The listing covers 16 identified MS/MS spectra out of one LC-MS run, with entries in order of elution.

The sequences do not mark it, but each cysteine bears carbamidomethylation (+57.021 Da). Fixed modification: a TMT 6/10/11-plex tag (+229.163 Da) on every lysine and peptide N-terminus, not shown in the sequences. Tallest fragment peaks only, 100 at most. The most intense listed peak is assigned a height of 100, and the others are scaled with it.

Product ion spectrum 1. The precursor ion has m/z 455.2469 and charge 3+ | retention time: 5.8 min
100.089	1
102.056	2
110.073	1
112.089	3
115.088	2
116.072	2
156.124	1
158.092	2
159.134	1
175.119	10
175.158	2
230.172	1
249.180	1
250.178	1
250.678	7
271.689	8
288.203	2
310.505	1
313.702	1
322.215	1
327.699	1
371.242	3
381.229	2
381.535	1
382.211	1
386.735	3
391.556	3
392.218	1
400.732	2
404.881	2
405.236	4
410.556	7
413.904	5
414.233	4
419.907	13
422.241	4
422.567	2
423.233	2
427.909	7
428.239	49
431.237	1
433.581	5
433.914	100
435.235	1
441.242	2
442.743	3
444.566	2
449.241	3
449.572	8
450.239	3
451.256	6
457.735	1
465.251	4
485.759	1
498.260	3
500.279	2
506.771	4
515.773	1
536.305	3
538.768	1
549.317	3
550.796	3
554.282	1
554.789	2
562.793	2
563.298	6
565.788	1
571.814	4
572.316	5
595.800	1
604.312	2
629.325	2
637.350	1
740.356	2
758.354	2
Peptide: RREEEM[Oxidation]LR [90%]
Fragment ions:
158.092: y1-NH3+
175.119: y1+
230.172: intact tag
271.689: b2++
288.203: y2+
327.699: b3-NH3++
392.218: b4-NH3++
400.732: b4++
433.914: p-CH4SO+++
435.235: y3+
449.241: p-H2O+++
449.572: p-NH3+++
465.251: b5++
500.279: y4-CH4SO+
538.768: b6++
629.325: y5-CH4SO+

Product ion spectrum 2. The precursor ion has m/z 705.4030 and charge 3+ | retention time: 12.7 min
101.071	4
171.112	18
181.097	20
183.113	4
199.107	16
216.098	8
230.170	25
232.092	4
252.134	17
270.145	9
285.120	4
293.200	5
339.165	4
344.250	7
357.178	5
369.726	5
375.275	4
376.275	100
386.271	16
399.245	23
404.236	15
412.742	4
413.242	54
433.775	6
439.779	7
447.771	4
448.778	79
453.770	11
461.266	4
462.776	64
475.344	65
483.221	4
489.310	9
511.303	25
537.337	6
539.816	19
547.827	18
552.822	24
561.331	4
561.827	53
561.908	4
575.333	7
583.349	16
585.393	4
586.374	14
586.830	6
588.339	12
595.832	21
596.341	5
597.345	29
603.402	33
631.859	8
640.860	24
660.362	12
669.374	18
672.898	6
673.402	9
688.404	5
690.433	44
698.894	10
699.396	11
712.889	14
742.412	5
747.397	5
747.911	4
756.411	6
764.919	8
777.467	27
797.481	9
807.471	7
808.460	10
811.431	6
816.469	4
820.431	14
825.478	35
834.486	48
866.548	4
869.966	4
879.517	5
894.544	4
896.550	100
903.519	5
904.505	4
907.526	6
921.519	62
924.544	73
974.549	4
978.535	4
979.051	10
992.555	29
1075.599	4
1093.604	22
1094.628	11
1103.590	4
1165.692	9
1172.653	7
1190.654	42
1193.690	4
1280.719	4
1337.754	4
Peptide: RPAPSSVPTASGSSQVK [99%]
Fragment ions:
101.071: imm Q
171.112: internal-PT-CO
181.097: internal-PT-H2O
199.107: internal-PT
216.098: internal-SQ
230.170: intact tag
232.092: internal-SGS
252.134: internal-PTA-H2O
270.145: internal-PTA
357.178: internal-PTAS
369.726: b5++
376.275: y1+
386.271: b1+
404.236: b6-H2O++
413.242: b6++
453.770: b7-H2O++
461.266: y7++
462.776: b7++
475.344: y2+
511.303: b8++
537.337: b3-NH3+
552.822: b9-H2O++
561.827: b9++
585.393: y3-H2O+
586.374: y3-NH3+
586.830: y10-H2O++
588.339: b10-H2O++
595.832: y10++
597.345: b10++
603.402: y3+
631.859: b11-H2O++
640.860: b11++
660.362: b12-H2O++
669.374: b12++
673.402: y4-NH3+
690.433: y4+
699.396: p-H2O+++
712.889: b13++
747.397: b14-H2O++
756.411: b14++
777.467: y5+
797.481: a6+
807.471: b6-H2O+
811.431: b15-H2O++
816.469: y6-H2O+
820.431: b15++
825.478: b6+
834.486: y6+
869.966: b16++
896.550: a7+
907.526: b7-NH3+
921.519: y7+
924.544: b7+
974.549: y8-H2O+
992.555: y8+
1075.599: y9-H2O+
1093.604: y9+
1165.692: a10+
1172.653: y10-H2O+
1190.654: y10+
1193.690: b10+
1280.719: b11+

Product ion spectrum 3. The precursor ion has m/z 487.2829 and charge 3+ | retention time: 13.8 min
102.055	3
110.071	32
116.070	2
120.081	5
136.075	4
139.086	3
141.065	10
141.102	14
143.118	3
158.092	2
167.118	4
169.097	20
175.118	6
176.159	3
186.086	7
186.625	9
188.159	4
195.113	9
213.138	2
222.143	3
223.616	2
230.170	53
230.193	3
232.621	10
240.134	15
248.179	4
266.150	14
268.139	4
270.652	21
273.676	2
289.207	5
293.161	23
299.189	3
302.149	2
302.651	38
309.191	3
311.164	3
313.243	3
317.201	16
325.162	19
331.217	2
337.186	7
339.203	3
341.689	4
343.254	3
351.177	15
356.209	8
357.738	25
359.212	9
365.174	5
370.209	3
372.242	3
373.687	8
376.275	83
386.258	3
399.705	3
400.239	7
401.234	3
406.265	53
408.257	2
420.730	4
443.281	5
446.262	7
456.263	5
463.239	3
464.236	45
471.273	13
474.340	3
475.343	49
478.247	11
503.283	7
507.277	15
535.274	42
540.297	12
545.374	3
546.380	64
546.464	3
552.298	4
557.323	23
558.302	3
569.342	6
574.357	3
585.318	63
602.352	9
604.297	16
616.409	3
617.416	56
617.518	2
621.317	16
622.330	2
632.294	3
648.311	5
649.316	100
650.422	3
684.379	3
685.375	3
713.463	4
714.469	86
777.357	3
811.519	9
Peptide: SM[Oxidation]ANPPAAVK [99%]
Fragment ions:
141.102: internal-PA-CO
158.092: internal-AN-CO
167.118: internal-PP-CO
169.097: internal-PA
186.086: internal-AN
195.113: internal-PP
230.170: intact tag
240.134: internal-PAA
266.150: internal-PPA
289.207: a1+
309.191: y7+++
317.201: b1+
337.186: internal-PPAA
339.203: internal-PAAV
357.738: y5++
376.275: y1+
400.239: b2-CH4SO+
406.265: y6++
464.236: b2+
471.273: b3-CH4SO+
475.343: y2+
507.277: a3+
535.274: b3+
546.380: y3+
585.318: b4-CH4SO+
617.416: y4+
621.317: a4+
632.294: b4-NH3+
649.316: b4+
714.469: y5+
811.519: y6+

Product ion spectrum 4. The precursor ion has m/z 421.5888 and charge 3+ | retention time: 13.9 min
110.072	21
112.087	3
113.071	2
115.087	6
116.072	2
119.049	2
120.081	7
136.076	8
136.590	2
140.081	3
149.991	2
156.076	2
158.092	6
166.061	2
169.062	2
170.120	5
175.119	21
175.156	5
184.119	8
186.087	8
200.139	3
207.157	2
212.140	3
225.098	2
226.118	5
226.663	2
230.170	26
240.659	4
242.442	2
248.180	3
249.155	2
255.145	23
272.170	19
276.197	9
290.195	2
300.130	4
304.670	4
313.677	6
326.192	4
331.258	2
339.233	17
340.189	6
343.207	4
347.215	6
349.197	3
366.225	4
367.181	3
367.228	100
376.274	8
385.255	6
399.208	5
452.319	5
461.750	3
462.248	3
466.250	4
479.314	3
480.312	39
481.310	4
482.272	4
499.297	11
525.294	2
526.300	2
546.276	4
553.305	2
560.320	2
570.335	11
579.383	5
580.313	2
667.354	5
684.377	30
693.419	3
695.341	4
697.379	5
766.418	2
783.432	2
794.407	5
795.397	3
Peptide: HIVNANLPR [99%]
Fragment ions:
110.072: imm H
112.087: imm R-NH3
136.590: y2++
158.092: y1-NH3+
175.119: y1+
184.119: b1++
186.087: internal-NA
230.170: intact tag
240.659: b2++
255.145: y2-NH3+
272.170: y2+
290.195: b3++
300.130: internal-NAN
339.233: a1+
347.215: b4++
367.228: b1+
385.255: y3+
452.319: a2+
480.312: b2+
482.272: y4-NH3+
499.297: y4+
553.305: y5-NH3+
570.335: y5+
579.383: b3+
667.354: y6-NH3+
684.377: y6+
693.419: b4+
766.418: y7-NH3+
Probable co-eluting peptide: ASHTAPQVLFSHR, charge 4, m/z 420.73; its peaks: y3+ 399.208, b3+ 525.294, y4+ 546.276, b5+ 697.379

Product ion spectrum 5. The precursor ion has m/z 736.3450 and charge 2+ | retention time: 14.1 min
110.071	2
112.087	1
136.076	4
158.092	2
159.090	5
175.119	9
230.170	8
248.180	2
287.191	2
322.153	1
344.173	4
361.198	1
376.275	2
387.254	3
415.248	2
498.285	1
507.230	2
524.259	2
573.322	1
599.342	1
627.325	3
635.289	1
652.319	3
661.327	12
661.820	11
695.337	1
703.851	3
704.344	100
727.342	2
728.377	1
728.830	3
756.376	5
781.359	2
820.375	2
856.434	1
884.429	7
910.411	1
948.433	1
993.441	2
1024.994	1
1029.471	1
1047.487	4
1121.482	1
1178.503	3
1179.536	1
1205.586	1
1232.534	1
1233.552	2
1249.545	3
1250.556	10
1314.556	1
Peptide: GQM[Oxidation]EEQYWR [99%]
Fragment ions:
112.087: imm R-NH3
136.076: imm Y
158.092: y1-NH3+
159.090: imm W
175.119: y1+
230.170: intact tag
287.191: b1+
344.173: y2-NH3+
361.198: y2+
387.254: a2+
415.248: b2+
498.285: b3-CH4SO+
507.230: y3-NH3+
524.259: y3+
627.325: b4-CH4SO+
635.289: y4-NH3+
652.319: y4+
704.344: p-CH4SO++
727.342: p-H2O++
756.376: b5-CH4SO+
781.359: y5+
820.375: b5+
884.429: b6-CH4SO+
910.411: y6+
948.433: b6+
993.441: y7-CH4SO+
1047.487: b7-CH4SO+

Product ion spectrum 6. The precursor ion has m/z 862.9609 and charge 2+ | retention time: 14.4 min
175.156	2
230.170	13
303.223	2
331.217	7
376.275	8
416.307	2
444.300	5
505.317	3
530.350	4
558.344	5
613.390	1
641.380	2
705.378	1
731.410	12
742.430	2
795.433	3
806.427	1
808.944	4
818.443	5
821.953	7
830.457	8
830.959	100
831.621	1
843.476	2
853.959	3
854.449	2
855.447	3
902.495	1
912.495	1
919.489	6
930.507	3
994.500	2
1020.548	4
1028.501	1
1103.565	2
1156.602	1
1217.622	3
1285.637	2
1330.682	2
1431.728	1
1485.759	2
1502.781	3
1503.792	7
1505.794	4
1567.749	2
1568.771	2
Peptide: TLNM[Oxidation]TTSPEEK [99%]
Fragment ions:
230.170: intact tag
303.223: a1+
331.217: b1+
376.275: y1+
416.307: a2+
444.300: b2+
505.317: y2+
530.350: a3+
558.344: b3+
641.380: b4-CH4SO+
705.378: b4+
731.410: y4+
742.430: b5-CH4SO+
806.427: b5+
818.443: y5+
830.959: p-CH4SO++
843.476: b6-CH4SO+
853.959: p-H2O++
854.449: p-NH3++
919.489: y6+
930.507: b7-CH4SO+
994.500: b7+
1020.548: y7+
1156.602: b9-CH4SO+
1217.622: y9-CH4SO+
1285.637: b10-CH4SO+

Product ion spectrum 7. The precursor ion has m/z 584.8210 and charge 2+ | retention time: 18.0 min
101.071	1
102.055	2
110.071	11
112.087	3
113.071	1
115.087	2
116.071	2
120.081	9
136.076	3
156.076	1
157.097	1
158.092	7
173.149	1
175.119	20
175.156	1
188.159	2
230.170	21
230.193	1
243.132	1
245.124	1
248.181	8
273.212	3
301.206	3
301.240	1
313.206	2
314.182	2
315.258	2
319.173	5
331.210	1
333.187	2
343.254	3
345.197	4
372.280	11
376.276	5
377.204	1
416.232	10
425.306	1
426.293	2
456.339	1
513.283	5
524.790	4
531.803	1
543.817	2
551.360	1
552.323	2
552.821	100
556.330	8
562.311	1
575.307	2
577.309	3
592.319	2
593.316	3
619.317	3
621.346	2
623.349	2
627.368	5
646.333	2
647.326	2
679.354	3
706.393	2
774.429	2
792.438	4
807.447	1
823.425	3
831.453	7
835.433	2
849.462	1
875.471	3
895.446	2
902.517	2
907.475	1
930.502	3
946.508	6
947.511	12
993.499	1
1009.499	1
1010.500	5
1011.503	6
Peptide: M[Oxidation]ISNFGVR [90%]
Fragment ions:
112.087: imm R-NH3
120.081: imm F
158.092: y1-NH3+
175.119: y1+
230.170: intact tag
314.182: y3-NH3+
331.210: y3+
377.204: b1+
426.293: b2-CH4SO+
552.821: p-CH4SO++
592.319: y5+
627.368: b4-CH4SO+
679.354: y6+
774.429: y7-H2O+
792.438: y7+
831.453: b6-CH4SO+
895.446: b6+

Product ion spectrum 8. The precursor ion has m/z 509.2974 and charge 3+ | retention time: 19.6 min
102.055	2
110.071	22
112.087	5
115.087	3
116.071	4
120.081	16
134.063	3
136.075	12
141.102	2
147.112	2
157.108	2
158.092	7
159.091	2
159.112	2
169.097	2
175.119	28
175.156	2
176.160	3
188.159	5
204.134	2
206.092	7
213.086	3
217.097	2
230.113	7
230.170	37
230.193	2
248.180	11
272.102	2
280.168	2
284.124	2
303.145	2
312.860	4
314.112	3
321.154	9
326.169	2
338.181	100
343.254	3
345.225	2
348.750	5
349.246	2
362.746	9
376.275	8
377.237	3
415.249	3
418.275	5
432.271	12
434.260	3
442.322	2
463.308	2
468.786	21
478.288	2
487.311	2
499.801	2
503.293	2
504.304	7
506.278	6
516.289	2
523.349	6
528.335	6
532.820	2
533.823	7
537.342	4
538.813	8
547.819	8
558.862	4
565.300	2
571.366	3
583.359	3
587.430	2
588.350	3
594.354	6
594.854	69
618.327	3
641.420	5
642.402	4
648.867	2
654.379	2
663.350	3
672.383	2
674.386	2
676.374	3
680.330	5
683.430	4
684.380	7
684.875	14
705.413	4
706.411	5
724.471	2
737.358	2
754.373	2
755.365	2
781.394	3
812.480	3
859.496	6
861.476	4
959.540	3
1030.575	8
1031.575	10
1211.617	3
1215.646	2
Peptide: FEKPLDYR [99%]
Fragment ions:
102.055: imm E
112.087: imm R-NH3
120.081: imm F
136.075: imm Y
157.108: y1-H2O+
158.092: y1-NH3+
175.119: y1+
230.170: intact tag
321.154: y2-NH3+
326.169: internal-PLD
338.181: y2+
349.246: a1+
377.237: b1+
432.271: b3++
478.288: a2+
503.293: p-H2O+++
506.278: b2+
528.335: b5-H2O++
537.342: b5++
594.854: b6++
663.350: y5+
683.430: internal-KPLD

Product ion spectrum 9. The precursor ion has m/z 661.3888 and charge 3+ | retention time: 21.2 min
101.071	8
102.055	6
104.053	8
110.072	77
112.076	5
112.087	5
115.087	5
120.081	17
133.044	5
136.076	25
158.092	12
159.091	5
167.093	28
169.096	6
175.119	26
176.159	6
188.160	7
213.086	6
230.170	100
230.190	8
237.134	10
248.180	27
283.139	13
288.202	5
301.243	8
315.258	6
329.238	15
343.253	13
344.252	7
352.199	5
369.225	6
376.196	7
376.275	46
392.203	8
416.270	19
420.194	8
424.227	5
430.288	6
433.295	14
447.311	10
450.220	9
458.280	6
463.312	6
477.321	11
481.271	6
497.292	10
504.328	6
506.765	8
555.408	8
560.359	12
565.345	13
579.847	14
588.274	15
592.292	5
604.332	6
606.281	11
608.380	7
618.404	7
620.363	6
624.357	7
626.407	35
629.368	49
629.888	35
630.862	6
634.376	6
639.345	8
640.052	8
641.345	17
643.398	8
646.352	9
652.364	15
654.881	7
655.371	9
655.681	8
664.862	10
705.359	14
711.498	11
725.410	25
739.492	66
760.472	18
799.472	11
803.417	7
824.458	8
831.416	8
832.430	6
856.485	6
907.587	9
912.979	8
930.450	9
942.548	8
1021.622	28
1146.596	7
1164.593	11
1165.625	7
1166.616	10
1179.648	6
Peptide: VSPLLPANHVTM[Oxidation]TK [99%]
Fragment ions:
104.053: imm M
110.072: imm H
230.170: intact tag
283.139: internal-PAN
301.243: a1+
329.238: b1+
376.275: y1+
416.270: b2+
477.321: y2+
481.271: y6++
560.359: y3-CH4SO+
579.847: b9++
620.363: b10-H2O++
624.357: y3+
626.407: b4+
629.368: b10++
640.052: p-CH4SO+++
711.498: a5+
725.410: y4+
739.492: b5+
760.472: y5-CH4SO+
907.587: b7+
1021.622: b8+
1146.596: y8+

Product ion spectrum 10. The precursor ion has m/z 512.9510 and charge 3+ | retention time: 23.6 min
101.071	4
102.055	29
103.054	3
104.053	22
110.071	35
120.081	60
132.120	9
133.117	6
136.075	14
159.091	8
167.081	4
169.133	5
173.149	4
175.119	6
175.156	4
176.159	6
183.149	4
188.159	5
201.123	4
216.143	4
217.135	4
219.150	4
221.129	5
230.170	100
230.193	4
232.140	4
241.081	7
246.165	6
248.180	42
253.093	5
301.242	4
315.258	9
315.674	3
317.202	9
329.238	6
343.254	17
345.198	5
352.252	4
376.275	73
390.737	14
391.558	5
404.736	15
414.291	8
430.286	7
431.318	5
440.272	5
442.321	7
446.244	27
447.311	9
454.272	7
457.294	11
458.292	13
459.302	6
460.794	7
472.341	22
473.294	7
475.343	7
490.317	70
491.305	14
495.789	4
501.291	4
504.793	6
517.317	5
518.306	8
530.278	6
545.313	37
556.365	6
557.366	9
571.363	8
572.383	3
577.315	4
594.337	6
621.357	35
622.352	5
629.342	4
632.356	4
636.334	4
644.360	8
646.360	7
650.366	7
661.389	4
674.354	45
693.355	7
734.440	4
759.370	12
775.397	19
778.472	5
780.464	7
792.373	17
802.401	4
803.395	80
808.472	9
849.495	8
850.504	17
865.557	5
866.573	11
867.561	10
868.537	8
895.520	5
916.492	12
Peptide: SEVEELMNK [99%]
Fragment ions:
102.055: imm E
104.053: imm M
230.170: intact tag
317.202: b1+
376.275: y1+
446.244: b2+
473.294: y2-NH3+
490.317: y2+
517.317: a3+
545.313: b3+
621.357: y3+
646.360: a4+
674.354: b4+
734.440: y4+
775.397: a5+
803.395: b5+

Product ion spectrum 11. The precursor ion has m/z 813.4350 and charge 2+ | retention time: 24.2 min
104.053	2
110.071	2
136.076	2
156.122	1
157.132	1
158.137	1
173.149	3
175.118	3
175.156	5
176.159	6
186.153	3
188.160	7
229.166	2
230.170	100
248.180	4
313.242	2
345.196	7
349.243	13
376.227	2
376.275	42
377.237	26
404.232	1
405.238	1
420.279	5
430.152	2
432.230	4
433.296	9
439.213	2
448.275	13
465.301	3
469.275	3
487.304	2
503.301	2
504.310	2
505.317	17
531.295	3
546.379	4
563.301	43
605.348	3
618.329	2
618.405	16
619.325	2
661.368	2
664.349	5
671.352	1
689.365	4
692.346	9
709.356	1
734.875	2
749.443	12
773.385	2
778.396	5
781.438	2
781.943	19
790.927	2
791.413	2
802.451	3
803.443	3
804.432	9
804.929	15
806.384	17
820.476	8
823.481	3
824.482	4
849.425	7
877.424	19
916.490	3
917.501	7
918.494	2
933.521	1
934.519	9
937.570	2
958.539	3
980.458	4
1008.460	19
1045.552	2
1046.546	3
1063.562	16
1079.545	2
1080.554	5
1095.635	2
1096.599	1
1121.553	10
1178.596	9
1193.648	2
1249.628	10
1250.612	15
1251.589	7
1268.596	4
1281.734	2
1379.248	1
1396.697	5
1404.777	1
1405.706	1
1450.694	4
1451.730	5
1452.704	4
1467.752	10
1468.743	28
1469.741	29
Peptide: FADENAMLEK [99%]
Fragment ions:
104.053: imm M
230.170: intact tag
349.243: a1+
376.275: y1+
377.237: b1+
420.279: a2+
448.275: b2+
487.304: y2-H2O+
505.317: y2+
563.301: b3+
618.405: y3+
664.349: a4+
692.346: b4+
749.443: y4+
778.396: a5+
803.443: y5-NH3+
804.432: p-H2O++
804.929: p-NH3++
806.384: b5+
820.476: y5+
849.425: a6+
877.424: b6+
917.501: y6-NH3+
934.519: y6+
1008.460: b7+
1045.552: y7-H2O+
1046.546: y7-NH3+
1063.562: y7+
1121.553: b8+
1178.596: y8+
1249.628: y9+

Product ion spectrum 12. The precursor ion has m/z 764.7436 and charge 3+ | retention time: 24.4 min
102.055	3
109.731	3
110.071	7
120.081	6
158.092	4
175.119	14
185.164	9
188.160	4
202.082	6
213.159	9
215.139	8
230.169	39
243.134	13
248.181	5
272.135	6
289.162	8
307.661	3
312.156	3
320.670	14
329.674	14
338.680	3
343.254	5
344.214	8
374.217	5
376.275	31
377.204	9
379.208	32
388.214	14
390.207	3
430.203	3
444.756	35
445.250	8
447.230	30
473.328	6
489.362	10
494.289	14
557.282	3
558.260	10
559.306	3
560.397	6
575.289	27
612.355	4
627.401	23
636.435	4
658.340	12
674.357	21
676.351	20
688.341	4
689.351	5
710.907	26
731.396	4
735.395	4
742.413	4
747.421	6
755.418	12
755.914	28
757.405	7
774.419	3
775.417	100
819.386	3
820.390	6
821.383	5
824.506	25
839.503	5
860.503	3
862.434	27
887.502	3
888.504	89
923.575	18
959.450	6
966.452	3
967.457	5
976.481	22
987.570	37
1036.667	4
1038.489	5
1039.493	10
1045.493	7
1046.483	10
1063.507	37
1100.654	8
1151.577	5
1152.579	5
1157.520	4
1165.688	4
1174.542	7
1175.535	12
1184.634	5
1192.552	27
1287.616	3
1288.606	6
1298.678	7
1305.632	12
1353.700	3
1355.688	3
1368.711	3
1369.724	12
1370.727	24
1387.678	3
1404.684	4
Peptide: M[Oxidation]PTTVLVLESNSTVQGTNR [95%]
Fragment ions:
102.055: imm E
158.092: y1-NH3+
175.119: y1+
185.164: internal-VL-CO
202.082: internal-SN
213.159: internal-VL
215.139: internal-LE-CO
230.169: intact tag
243.134: internal-LE
272.135: y2-NH3+
289.162: y2+
377.204: b1+
390.207: y3+
430.203: y4-NH3+
447.230: y4+
557.282: y5-H2O+
558.260: y5-NH3+
575.289: y5+
612.355: b4-CH4SO+
658.340: b4-H2O+
674.357: y6+
676.351: b4+
747.421: a5+
757.405: b5-H2O+
775.417: b5+
824.506: b6-CH4SO+
860.503: a6+
862.434: y8+
888.504: b6+
923.575: b7-CH4SO+
959.450: y9-NH3+
976.481: y9+
987.570: b7+
1045.493: y10-H2O+
1046.483: y10-NH3+
1063.507: y10+
1100.654: b8+
1174.542: y11-H2O+
1175.535: y11-NH3+
1192.552: y11+
1287.616: y12-H2O+
1288.606: y12-NH3+
1305.632: y12+
1387.678: y13-NH3+
Probable co-eluting peptide: NTNEMFAIK, charge 2, m/z 763.42; its peaks: y1+ 376.275, b3+ 559.306, y3+ 560.397, b4+ 688.341, b5+ 819.386, b6+ 966.452

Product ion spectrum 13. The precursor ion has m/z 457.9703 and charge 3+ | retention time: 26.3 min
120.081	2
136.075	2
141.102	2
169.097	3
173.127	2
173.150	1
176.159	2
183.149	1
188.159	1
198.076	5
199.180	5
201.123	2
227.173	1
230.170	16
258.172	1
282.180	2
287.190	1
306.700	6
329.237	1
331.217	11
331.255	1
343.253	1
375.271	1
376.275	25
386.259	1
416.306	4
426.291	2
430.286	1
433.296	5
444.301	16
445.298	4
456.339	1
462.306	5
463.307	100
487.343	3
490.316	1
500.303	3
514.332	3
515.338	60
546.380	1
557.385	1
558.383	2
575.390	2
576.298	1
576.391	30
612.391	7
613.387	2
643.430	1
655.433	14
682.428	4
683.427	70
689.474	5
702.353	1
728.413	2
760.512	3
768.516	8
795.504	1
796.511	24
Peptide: TIAPALISK [99%]
Fragment ions:
141.102: internal-AP-CO
169.097: internal-AP
173.127: internal-IS-CO
199.180: internal-LI-CO
201.123: internal-IS
227.173: internal-LI
230.170: intact tag
282.180: internal-IAP
331.217: b1+
376.275: y1+
416.306: a2+
426.291: b2-H2O+
444.301: b2+
445.298: y2-H2O+
463.307: y2+
487.343: a3+
515.338: b3+
558.383: y3-H2O+
576.391: y3+
612.391: b4+
655.433: a5+
683.427: b5+
689.474: y4+
760.512: y5+
768.516: a6+
796.511: b6+

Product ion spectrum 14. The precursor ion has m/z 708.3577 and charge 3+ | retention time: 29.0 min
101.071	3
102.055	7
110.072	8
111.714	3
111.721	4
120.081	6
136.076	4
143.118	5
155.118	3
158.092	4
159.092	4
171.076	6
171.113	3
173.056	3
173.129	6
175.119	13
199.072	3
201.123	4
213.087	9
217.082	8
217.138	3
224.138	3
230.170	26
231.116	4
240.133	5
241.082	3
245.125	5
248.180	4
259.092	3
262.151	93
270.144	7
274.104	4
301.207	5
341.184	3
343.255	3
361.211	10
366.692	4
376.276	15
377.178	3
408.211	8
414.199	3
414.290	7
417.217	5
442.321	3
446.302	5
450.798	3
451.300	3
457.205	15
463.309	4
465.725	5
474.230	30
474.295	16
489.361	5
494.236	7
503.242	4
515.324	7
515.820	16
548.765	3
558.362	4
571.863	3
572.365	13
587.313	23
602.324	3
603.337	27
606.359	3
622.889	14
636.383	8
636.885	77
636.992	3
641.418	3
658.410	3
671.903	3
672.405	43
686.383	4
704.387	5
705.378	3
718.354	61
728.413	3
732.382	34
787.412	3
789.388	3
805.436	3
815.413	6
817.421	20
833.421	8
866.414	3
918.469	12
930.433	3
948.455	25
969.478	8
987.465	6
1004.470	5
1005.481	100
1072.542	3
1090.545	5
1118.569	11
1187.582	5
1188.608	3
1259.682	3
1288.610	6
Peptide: MIEETDGLSTVMLPDSR [99%]
Fragment ions:
102.055: imm E
143.118: internal-GL-CO
158.092: y1-NH3+
171.113: internal-GL
173.056: internal-DG
173.129: internal-LS-CO
175.119: y1+
199.072: internal-TD-H2O
201.123: internal-LS
213.087: internal-PD
217.082: internal-TD
230.170: intact tag
231.116: internal-VM
241.082: internal-EE-H2O
245.125: y2-NH3+
259.092: internal-EE
262.151: y2+
274.104: internal-TDG
361.211: b1+
377.178: y3+
446.302: a2+
457.205: y4-NH3+
474.230: y4+
474.295: b2+
587.313: y5+
603.337: b3+
704.387: a4+
718.354: y6+
732.382: b4+
805.436: a5+
815.413: b5-H2O+
817.421: y7+
833.421: b5+
918.469: y8+
930.433: b6-H2O+
948.455: b6+
987.465: b7-H2O+
1005.481: b7+
1118.569: b8+
1187.582: b9-H2O+

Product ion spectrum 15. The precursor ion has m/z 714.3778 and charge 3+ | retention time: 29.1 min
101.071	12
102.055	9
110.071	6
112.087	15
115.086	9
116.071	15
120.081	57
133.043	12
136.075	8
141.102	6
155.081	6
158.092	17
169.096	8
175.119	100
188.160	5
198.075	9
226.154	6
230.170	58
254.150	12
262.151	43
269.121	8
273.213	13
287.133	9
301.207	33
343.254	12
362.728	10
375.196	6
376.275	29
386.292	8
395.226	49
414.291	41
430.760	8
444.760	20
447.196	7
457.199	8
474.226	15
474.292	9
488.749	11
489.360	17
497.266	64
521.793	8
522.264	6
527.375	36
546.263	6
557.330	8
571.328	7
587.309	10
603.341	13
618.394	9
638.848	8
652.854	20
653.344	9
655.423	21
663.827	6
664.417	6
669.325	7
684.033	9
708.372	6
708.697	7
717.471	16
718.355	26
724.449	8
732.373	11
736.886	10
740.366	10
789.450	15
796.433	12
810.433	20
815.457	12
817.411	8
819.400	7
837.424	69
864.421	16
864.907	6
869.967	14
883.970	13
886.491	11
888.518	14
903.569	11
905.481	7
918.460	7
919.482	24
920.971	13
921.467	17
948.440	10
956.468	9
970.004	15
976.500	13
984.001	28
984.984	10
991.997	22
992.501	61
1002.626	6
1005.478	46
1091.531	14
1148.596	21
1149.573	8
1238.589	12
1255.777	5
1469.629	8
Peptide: AILQCAFDRPAFFAER [99%]
Fragment ions:
101.071: imm Q
102.055: imm E
112.087: imm R-NH3
120.081: imm F
133.043: imm C(cam)
141.102: internal-PA-CO
158.092: y1-NH3+
169.096: internal-PA
175.119: y1+
230.170: intact tag
273.213: a1+
287.133: y2-NH3+
301.207: b1+
375.196: y3+
386.292: a2+
414.291: b2+
488.749: y8-NH3++
497.266: y8++
522.264: y4+
527.375: b3+
546.263: y9-NH3++
652.854: b9++
655.423: b4+
663.827: y11++
669.325: y5+
708.372: p-H2O+++
708.697: p-NH3+++
736.886: b11++
740.366: y6+
810.433: b12++
815.457: b5+
819.400: y7-H2O+
837.424: y7+
864.421: y14++
883.970: b13++
886.491: b6+
919.482: b14++
920.971: y15++
921.467: y15++ isotope
976.500: y8-NH3+
984.001: b15++
1091.531: y9-NH3+
1148.596: b8+
1238.589: y10-NH3+
Probable co-eluting peptide: LPPHDVPGVVSVVELK, charge 3, m/z 715.10; its peaks: y1+ 376.275, y2+ 489.360, y4+ 717.471, b5+ 789.450, b6+ 888.518, y6+ 903.569, y10+ 1255.777

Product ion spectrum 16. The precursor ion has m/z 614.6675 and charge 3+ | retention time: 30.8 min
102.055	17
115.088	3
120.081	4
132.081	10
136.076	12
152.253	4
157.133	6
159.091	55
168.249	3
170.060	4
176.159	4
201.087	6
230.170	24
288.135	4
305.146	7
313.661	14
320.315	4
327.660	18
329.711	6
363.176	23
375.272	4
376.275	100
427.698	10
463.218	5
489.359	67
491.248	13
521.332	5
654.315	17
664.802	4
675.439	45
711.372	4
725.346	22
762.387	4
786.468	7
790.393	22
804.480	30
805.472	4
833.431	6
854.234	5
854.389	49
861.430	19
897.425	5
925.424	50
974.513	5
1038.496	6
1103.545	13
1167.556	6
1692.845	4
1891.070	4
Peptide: M[Oxidation]NYAEAIEWLK [99%]
Fragment ions:
102.055: imm E
136.076: imm Y
159.091: imm W
201.087: internal-AE
230.170: intact tag
329.711: y3-NH3++
376.275: y1+
489.359: y2+
491.248: b2+
654.315: b3+
675.439: y3+
725.346: b4+
786.468: y4-H2O+
790.393: b5-CH4SO+
804.480: y4+
854.389: b5+
861.430: b6-CH4SO+
925.424: b6+
974.513: b7-CH4SO+
1167.556: b8+

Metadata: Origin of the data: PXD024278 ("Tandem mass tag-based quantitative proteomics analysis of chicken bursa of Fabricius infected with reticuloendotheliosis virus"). The material is from Gallus gallus. Conditions of this sample: strain: specific-pathogen-free chicken; material: bursa of Fabricius; fraction: 5. Cleaved with trypsin. Recorded with HCD fragmentation (instrument: Q Exactive Plus).